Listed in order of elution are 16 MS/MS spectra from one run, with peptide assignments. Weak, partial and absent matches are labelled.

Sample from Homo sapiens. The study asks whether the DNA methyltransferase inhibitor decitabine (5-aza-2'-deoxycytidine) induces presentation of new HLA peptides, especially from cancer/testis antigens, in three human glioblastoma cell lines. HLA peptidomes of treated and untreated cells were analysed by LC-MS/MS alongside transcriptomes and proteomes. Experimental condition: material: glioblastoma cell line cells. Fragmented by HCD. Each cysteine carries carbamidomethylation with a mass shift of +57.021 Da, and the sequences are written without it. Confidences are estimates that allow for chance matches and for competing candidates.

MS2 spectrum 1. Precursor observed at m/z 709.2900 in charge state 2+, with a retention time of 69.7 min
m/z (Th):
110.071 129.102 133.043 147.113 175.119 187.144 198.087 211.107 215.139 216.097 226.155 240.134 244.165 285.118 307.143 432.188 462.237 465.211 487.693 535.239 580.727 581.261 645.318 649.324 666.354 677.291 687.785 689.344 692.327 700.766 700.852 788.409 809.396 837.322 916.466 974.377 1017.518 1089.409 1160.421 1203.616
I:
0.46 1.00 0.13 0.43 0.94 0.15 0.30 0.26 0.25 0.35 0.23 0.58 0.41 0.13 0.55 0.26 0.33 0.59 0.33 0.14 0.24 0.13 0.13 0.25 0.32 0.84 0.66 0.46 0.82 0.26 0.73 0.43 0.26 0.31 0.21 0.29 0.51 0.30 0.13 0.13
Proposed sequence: [+43.0058]-TIADHCPDSACK, probability 99%
Mods: carbamylation on the N-terminus
Calculated monoisotopic mass: 1416.5762 Da
Precursor error: -7.6 ppm
Cleavages seen: 8 of 11
Species: Homo sapiens
Explained peaks:
147.113: y1 +K
307.143: y2 +C
465.211: y4 +SA
677.291: y6 +PD
837.322: y7 +C
974.377: y8 +H
487.693: y8++
1089.409: y9 +D
580.727: y10++ +A
581.261: b5
129.102: y1-H2O
240.134: b2-H2O
110.071: imm H
133.043: imm C(cam)

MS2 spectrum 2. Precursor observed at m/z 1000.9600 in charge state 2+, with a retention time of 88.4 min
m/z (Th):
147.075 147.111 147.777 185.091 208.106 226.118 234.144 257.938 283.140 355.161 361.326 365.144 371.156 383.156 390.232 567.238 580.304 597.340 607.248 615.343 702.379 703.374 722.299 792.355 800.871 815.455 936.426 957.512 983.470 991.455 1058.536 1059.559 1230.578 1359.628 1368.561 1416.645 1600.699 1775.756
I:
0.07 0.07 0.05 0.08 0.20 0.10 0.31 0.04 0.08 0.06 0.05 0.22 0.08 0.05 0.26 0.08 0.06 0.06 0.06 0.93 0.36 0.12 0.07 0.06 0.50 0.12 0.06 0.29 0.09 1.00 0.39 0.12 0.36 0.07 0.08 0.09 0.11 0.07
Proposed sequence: QPSSPSGEGDGGELSPQGVSK picked at isotope +1, probability 90%
Mods: none
Calculated monoisotopic mass: 1998.9130 Da
Cleavages seen: 13 of 20
Species: Homo sapiens
Explained peaks:
147.111: y1 +K
234.144: y2 +S
390.232: y4 +GV
615.343: y6 +PQ
702.379: y7 +S
815.455: y8 +L
1058.536: y11 +GGE
1230.578: y13 +GD
1359.628: y14 +E
1416.645: y15 +G
800.871: y17++ +PS
936.426: y20++ +PSS
226.118: b2 +QP
597.340: y6-H2O
792.355: y17-NH3++
208.106: b2-H2O
383.156: b4-NH3
567.238: b6-NH3
1368.561: b15-NH3
991.455: precursor-H2O++
185.091: internal PS
283.140: internal PQG
371.156: internal PSGE

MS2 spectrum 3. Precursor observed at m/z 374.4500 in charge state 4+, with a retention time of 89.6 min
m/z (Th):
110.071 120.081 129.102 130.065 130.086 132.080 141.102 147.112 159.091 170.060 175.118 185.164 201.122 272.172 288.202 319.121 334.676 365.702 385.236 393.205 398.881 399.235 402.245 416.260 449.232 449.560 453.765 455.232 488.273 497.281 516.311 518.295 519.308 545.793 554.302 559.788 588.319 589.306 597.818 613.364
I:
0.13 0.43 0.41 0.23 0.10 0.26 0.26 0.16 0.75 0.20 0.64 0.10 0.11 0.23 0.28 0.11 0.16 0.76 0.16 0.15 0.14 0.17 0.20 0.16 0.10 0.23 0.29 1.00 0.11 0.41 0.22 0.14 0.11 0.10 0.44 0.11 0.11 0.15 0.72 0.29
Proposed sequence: LWSNSHRPELVR picked at isotope +1, probability 60% / LWSN[+0.9840]SHRPELVR, probability 30%
Species: Homo sapiens
Explained peaks (top candidate):
175.118: y1 +R
516.311: y4 +ELV
613.364: y5 +P
385.236: y6++ +R
453.765: y7++ +H
497.281: y8++ +S
554.302: y9++ +N
597.818: y10++ +S
398.881: y10+++
488.273: y8-H2O++
545.793: y9-NH3++
589.306: y10-NH3++
272.172: a2
110.071: imm H
159.091: imm W

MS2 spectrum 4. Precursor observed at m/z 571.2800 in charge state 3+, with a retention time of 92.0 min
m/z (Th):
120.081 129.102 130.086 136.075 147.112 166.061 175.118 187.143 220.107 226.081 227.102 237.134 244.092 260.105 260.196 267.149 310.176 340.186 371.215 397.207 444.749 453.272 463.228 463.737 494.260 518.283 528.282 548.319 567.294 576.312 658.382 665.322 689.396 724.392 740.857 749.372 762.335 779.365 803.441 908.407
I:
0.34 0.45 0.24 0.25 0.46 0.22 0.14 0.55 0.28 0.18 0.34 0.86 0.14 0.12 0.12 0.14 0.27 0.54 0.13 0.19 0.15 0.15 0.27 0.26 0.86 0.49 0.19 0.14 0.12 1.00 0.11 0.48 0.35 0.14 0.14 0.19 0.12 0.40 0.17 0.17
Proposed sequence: VHPEIIN[+0.9840]ENGNPSYK, probability 75% / VHPEIINENGNPSYK picked at isotope +1, probability 15% / VHPEIINEN[+0.9840]GNPSYK, probability 5%
Species: Homo sapiens
Explained peaks (top candidate):
147.112: y1 +K
310.176: y2 +Y
397.207: y3 +S
494.260: y4 +P
665.322: y6 +GN
779.365: y7 +N
908.407: y8 +E
237.134: b2 +VH
463.228: b4 +PE
576.312: b5 +I
689.396: b6 +I
129.102: y1-H2O
130.086: y1-NH3
762.335: y7-NH3
548.319: a5
226.081: internal EN-H2O
227.102: internal PE
244.092: internal EN
340.186: internal PEI
453.272: internal PEII
136.075: imm Y

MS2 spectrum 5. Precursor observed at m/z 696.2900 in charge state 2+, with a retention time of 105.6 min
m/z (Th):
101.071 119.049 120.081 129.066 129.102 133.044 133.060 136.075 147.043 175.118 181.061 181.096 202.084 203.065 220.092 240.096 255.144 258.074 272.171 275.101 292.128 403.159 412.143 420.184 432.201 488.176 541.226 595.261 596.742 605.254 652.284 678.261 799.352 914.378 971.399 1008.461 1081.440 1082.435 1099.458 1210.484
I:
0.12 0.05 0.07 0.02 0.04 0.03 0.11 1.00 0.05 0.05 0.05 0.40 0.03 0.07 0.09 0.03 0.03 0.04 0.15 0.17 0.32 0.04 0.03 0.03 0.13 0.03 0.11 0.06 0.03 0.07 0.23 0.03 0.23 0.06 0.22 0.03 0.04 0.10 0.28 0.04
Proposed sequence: YQQGDFGYCPR picked at isotope +1, probability 90%
Mods: only the fixed ones
Calculated monoisotopic mass: 1389.5772 Da
Cleavages seen: 9 of 10
Species: Homo sapiens
Explained peaks:
175.118: y1 +R
272.171: y2 +P
432.201: y3 +C
595.261: y4 +Y
652.284: y5 +G
799.352: y6 +F
914.378: y7 +D
971.399: y8 +G
1099.458: y9 +Q
292.128: b2 +YQ
420.184: b3 +Q
255.144: y2-NH3
1081.440: y9-H2O
1082.435: y9-NH3
541.226: y9-H2O++
1210.484: y10-NH3
605.254: y10-H2O++
275.101: b2-NH3
403.159: b3-NH3
101.071: imm Q
120.081: imm F
133.044: imm C(cam)
136.075: imm Y

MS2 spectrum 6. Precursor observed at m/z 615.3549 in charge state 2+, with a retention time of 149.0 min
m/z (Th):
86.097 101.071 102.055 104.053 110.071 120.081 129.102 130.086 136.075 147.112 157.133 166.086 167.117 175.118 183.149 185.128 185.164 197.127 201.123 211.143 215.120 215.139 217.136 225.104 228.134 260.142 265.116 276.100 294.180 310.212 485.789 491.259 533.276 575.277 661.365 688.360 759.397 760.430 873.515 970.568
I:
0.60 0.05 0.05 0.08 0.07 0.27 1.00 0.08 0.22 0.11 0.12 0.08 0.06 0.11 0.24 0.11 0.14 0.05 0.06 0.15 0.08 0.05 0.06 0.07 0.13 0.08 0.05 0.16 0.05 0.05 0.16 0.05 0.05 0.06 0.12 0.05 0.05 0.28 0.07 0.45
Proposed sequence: KMPIVGLGTWK, probability 99%
Mods: none
Calculated monoisotopic mass: 1228.7002 Da
Precursor error: -4.0 ppm
Cleavages seen: 6 of 10
Species: Homo sapiens
Explained peaks:
147.112: y1 +K
491.259: y4 +GTW
661.365: y6 +GL
760.430: y7 +V
873.515: y8 +I
970.568: y9 +P
485.789: y9++
260.142: b2 +KM
129.102: y1-H2O
130.086: y1-NH3
228.134: internal GLG
310.212: internal PIV
86.097: imm L/I
104.053: imm M

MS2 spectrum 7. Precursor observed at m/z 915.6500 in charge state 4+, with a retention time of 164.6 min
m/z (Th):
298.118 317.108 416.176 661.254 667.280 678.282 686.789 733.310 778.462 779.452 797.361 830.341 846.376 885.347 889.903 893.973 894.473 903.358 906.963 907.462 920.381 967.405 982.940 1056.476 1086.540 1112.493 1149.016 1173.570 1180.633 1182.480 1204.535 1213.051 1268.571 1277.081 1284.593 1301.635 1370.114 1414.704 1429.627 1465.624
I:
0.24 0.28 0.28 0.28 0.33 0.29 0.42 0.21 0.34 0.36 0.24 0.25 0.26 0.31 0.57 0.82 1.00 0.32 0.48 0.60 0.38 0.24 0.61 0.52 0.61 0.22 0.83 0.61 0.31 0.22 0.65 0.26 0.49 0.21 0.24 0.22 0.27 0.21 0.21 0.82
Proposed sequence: NQSQGYNQWQQGQFWGQKPWSQHYHQGYY picked at isotope +1, probability 60% / NQSQGYNQWQ[+0.9840]QGQFWGQKPWSQHYHQGYY, probability 10% / NQSQGYN[+0.9840]QWQQGQFWGQKPWSQHYHQGYY, probability 10% / NQSQGYNQ[+0.9840]WQQGQFWGQKPWSQHYHQGYY, probability 5%
Species: Homo sapiens
Explained peaks (top candidate):
667.280: y5
830.341: y6 +Y
967.405: y7 +H
1182.480: y9 +SQ
1465.624: y11 +PW
733.310: y11++
797.361: y12++ +K
889.903: y14++ +GQ
982.940: y15++ +W
1056.476: y16++ +F
1149.016: y18++ +GQ
1213.051: y19++ +Q
1277.081: y20++ +Q
1370.114: y21++ +W
678.282: b6
920.381: b8 +NQ
1204.535: y19-NH3++
1268.571: y20-NH3++
661.254: b6-NH3
903.358: b8-NH3

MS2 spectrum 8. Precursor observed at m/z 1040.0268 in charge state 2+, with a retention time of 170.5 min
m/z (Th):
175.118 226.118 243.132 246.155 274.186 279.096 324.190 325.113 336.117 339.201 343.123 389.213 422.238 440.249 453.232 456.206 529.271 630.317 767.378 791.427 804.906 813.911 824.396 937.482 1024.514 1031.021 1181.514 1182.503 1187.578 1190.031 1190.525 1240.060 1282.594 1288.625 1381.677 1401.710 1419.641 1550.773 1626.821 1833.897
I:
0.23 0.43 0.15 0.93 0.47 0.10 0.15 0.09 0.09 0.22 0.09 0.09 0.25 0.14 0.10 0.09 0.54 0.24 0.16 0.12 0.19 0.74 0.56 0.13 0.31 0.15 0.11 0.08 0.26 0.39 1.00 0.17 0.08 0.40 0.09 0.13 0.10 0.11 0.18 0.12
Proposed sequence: [-17.0265]-QVLEPQLTYSIGHTPADAR, probability 99%
Mods: cyclisation to pyroglutamate on the N-terminus
Calculated monoisotopic mass: 2078.0433 Da
Precursor error: -2.0 ppm
Cleavages seen: 13 of 18
Species: Homo sapiens
Explained peaks:
175.118: y1 +R
246.155: y2 +A
529.271: y5 +PAD
630.317: y6 +T
767.378: y7 +H
824.396: y8 +G
937.482: y9 +I
1024.514: y10 +S
1187.578: y11 +Y
1288.625: y12 +T
1401.710: y13 +L
1626.821: y15 +PQ
813.911: y15++
324.190: b3 +[-17.0265]-QVL
453.232: b4 +E
791.427: b7 +PQL
1550.773: b14
1833.897: b17 +PAD
804.906: y15-H2O++
1031.021: precursor-H2O++
226.118: internal PQ
243.132: internal LE
339.201: internal PQL
440.249: internal PQLT

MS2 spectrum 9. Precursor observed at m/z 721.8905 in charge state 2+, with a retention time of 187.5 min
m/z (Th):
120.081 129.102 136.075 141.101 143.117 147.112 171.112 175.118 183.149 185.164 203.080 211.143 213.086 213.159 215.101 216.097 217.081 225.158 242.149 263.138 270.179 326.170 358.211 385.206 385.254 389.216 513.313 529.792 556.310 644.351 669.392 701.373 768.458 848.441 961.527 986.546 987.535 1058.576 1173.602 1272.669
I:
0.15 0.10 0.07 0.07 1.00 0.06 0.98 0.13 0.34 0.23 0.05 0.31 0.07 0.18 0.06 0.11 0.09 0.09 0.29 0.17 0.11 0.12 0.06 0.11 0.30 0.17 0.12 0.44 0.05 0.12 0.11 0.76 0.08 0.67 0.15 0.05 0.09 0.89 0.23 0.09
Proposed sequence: AVVDPLFGMQPIR, probability 99%
Mods: none
Calculated monoisotopic mass: 1441.7752 Da
Precursor error: -6.0 ppm
Cleavages seen: 10 of 12
Species: Homo sapiens
Explained peaks:
175.118: y1 +R
385.254: y3 +PI
513.313: y4 +Q
644.351: y5 +M
701.373: y6 +G
848.441: y7 +F
961.527: y8 +L
1058.576: y9 +P
529.792: y9++
1173.602: y10 +D
1272.669: y11 +V
171.112: b2 +AV
270.179: b3 +V
385.206: b4 +D
143.117: a2
183.149: internal PL-CO
211.143: internal PL
213.086: internal DP
215.101: internal VD
326.170: internal DPL
358.211: internal PLF
120.081: imm F

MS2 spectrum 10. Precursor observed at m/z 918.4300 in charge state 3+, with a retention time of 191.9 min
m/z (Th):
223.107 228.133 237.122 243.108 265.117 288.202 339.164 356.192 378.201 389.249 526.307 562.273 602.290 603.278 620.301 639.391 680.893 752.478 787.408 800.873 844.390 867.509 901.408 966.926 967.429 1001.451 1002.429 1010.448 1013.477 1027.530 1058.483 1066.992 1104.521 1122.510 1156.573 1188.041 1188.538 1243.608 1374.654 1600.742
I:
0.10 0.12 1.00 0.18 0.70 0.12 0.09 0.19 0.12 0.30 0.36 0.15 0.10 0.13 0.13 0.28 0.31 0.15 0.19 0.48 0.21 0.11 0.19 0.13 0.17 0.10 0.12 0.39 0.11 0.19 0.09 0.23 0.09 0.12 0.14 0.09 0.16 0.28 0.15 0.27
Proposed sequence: TYINQLSMNSPEMSECDILHTLR picked at isotope +1, probability 90%
Mods: only the fixed ones
Calculated monoisotopic mass: 2751.2666 Da
Cleavages seen: 18 of 22
Species: Homo sapiens
Explained peaks:
288.202: y2 +LR
389.249: y3 +T
526.307: y4 +H
639.391: y5 +L
752.478: y6 +I
867.509: y7 +D
1027.530: y8 +C
1156.573: y9 +E
1243.608: y10 +S
1374.654: y11 +M
1600.742: y13 +PE
800.873: y13++
844.390: y14++ +S
901.408: y15++ +N
966.926: y16++ +M
1010.448: y17++ +S
1066.992: y18++ +L
1188.041: y20++ +NQ
265.117: b2 +TY
378.201: b3 +I
620.301: b5 +NQ
1001.451: y17-H2O++
1058.483: y18-NH3++
1122.510: y19-NH3++
602.290: b5-H2O
603.278: b5-NH3
237.122: a2
228.133: internal IN
243.108: internal NQ
356.192: internal INQ
967.429: y16++ 13C
1188.538: y20++ 13C

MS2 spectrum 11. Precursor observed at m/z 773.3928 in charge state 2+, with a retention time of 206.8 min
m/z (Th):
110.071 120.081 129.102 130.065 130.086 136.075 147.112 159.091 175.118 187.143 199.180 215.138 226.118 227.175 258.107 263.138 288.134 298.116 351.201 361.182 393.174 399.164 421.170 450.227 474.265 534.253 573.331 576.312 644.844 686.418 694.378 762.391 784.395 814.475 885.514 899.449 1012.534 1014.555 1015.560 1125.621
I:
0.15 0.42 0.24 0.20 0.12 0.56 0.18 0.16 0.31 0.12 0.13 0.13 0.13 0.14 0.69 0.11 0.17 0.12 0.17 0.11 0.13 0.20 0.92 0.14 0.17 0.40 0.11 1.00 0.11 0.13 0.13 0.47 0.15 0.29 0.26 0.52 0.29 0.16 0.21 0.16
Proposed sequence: [+43.0058]-DVYLIHWPQGFK, probability 99%
Mods: carbamylation on the N-terminus
Calculated monoisotopic mass: 1544.7776 Da
Precursor error: -4.2 ppm
Cleavages seen: 9 of 11
Explained peaks:
147.112: y1 +K
351.201: y3 +GF
576.312: y5 +PQ
762.391: y6 +W
899.449: y7 +H
450.227: y7++
1012.534: y8 +I
1125.621: y9 +L
644.844: y10++ +Y
694.378: y11++ +V
258.107: b2 +[+43.0058]-DV
421.170: b3 +Y
534.253: b4 +L
784.395: b6 +IH
129.102: y1-H2O
130.086: y1-NH3
393.174: a3
199.180: internal LI-CO
226.118: internal PQ
227.175: internal LI
263.138: internal VY
110.071: imm H
120.081: imm F
136.075: imm Y
159.091: imm W

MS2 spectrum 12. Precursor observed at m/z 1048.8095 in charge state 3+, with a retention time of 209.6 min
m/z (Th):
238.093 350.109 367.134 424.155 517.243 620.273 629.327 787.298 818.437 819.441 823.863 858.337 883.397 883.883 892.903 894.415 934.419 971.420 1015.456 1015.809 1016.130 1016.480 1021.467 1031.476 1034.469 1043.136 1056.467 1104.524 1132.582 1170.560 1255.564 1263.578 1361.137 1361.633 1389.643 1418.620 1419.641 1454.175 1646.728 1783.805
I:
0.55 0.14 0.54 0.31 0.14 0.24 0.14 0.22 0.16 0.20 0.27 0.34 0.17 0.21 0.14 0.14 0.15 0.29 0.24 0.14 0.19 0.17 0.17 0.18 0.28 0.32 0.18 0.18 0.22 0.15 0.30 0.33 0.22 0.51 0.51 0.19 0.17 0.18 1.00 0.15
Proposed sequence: [+43.0058]-GHEGPVWQVAWAHPMYGNILASCSYDR, probability 99%
Mods: carbamylation on the N-terminus
Calculated monoisotopic mass: 3143.4130 Da
Precursor error: -2.0 ppm
Cleavages seen: 14 of 26
Species: Homo sapiens
Explained peaks:
787.298: y6
858.337: y7 +A
971.420: y8 +L
1255.564: y11 +GNI
1418.620: y12 +Y
1646.728: y14 +PM
823.863: y14++
1783.805: y15 +H
1056.467: y18++ +AWA
1361.137: y23++
1389.643: y24++ +G
1454.175: y25++ +E
238.093: b2 +[+43.0058]-GH
367.134: b3 +E
424.155: b4 +G
620.273: b6 +PV
934.419: b8 +WQ
517.243: b9++ +V
1104.524: b10 +A
1361.633: b12 +WA
883.397: y15-H2O++
883.883: y15-NH3++
1015.456: b9-H2O
1170.560: b21-H2O++
1419.641: b25-NH3++
1043.136: precursor-NH3+++

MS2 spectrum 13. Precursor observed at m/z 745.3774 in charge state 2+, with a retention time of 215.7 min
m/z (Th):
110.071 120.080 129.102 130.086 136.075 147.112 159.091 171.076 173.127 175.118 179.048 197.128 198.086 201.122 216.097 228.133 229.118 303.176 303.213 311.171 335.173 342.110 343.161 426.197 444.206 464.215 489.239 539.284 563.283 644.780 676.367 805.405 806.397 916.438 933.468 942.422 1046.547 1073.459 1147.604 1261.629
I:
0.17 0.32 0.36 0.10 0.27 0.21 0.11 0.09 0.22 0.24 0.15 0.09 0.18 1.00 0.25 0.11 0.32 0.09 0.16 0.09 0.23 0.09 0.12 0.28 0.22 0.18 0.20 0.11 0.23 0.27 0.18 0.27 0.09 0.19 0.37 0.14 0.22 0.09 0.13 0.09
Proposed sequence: DINTLQEIVEGMK, probability 99%
Mods: none
Calculated monoisotopic mass: 1488.7494 Da
Precursor error: -6.1 ppm
Cleavages seen: 10 of 12
Species: Homo sapiens
Explained peaks:
147.112: y1 +K
335.173: y3 +GM
464.215: y4 +E
563.283: y5 +V
676.367: y6 +I
805.405: y7 +E
933.468: y8 +Q
1046.547: y9 +L
1147.604: y10 +T
1261.629: y11 +N
229.118: b2 +DI
343.161: b3 +N
444.206: b4 +T
129.102: y1-H2O
130.086: y1-NH3
916.438: y8-NH3
426.197: b4-H2O
539.284: b5-H2O
201.122: a2
198.086: internal NT-H2O
216.097: internal NT
228.133: internal IN

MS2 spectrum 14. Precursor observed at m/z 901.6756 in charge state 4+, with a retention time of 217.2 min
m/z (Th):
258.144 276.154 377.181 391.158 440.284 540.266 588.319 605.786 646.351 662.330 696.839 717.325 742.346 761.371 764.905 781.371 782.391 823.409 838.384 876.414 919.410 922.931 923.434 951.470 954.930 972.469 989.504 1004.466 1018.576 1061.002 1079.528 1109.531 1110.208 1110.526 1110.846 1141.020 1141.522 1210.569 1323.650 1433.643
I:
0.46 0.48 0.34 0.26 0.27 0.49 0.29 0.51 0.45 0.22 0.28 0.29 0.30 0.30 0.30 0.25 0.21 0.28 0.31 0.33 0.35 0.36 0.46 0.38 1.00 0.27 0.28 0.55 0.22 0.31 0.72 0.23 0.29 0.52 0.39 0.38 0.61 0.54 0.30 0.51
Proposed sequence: DVMQNHLLQMLCLVAM[+15.9949]EKPASTNSDDVRDEK, probability 99%
Mods: oxidation on M16
Calculated monoisotopic mass: 3602.6837 Da
Precursor error: -2.9 ppm
Cleavages seen: 14 of 30
Species: Homo sapiens
Explained peaks:
276.154: y2 +EK
646.351: y5 +VRD
761.371: y6 +D
1433.643: y13
717.325: y13++
781.371: y14++ +K
919.410: y16++ +M[+15.9949]E
954.930: y17++ +A
1004.466: y18++ +V
1061.002: y19++ +L
1141.020: y20++ +C
838.384: b7
951.470: b8 +L
1079.528: b9 +Q
540.266: b9++
1210.569: b10 +M
605.786: b10++
1323.650: b11 +L
662.330: b11++
742.346: b12++ +C
258.144: y2-H2O
922.931: y17-CH4SO++
972.469: y18-CH4SO++
923.434: y17-CH4SO++ 13C
1141.522: y20++ 13C

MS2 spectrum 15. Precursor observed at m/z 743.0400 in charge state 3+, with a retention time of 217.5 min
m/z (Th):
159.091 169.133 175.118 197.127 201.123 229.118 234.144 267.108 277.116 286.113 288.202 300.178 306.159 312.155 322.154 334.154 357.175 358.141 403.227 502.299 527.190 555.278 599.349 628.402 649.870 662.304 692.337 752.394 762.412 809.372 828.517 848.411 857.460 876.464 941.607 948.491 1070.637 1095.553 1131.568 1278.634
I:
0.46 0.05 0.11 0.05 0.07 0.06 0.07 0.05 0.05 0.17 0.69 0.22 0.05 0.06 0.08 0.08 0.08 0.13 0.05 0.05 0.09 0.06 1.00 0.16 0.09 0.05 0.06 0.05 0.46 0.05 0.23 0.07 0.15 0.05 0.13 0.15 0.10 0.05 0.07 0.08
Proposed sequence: LDQLKQEFEFWYPVDLR picked at isotope +1, probability 85%
Mods: none
Calculated monoisotopic mass: 2225.1157 Da
Cleavages seen: 10 of 16
Species: Homo sapiens
Explained peaks:
175.118: y1 +R
288.202: y2 +L
403.227: y3 +D
502.299: y4 +V
599.349: y5 +P
300.178: y5++
762.412: y6 +Y
948.491: y7 +W
1095.553: y8 +F
229.118: b2 +LD
357.175: b3 +Q
1131.568: b9
1278.634: b10 +F
201.123: a2
169.133: internal PV-CO
197.127: internal PV
277.116: internal EF
306.159: internal FW-CO
312.155: internal PVD
334.154: internal FW
159.091: imm W

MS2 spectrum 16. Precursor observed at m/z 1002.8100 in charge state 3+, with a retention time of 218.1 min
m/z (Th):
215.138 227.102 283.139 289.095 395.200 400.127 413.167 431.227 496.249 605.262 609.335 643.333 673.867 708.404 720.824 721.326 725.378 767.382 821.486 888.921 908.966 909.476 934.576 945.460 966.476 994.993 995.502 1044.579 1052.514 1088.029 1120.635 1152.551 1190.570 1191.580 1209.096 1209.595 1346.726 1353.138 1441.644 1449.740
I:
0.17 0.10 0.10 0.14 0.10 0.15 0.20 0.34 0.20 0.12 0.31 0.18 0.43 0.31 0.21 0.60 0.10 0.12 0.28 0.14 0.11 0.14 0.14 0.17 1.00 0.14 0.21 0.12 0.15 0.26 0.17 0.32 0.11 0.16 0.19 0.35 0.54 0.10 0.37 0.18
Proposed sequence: ATQCQLEADVLWSDVVSHPPEGPWQR picked at isotope +1, probability 90%
Mods: only the fixed ones
Calculated monoisotopic mass: 3004.4138 Da
Cleavages seen: 11 of 25
Species: Homo sapiens
Explained peaks:
643.333: y5
966.476: y8 +PPE
1190.570: y10 +SH
888.921: y15++
945.460: y16++ +L
994.993: y17++ +V
1052.514: y18++ +D
1088.029: y19++ +A
1152.551: y20++ +E
1209.096: y21++ +L
1353.138: y23++ +CQ
283.139: b3-H2O
995.502: y17++ 13C
1191.580: y10 13C
1209.595: y21++ 13C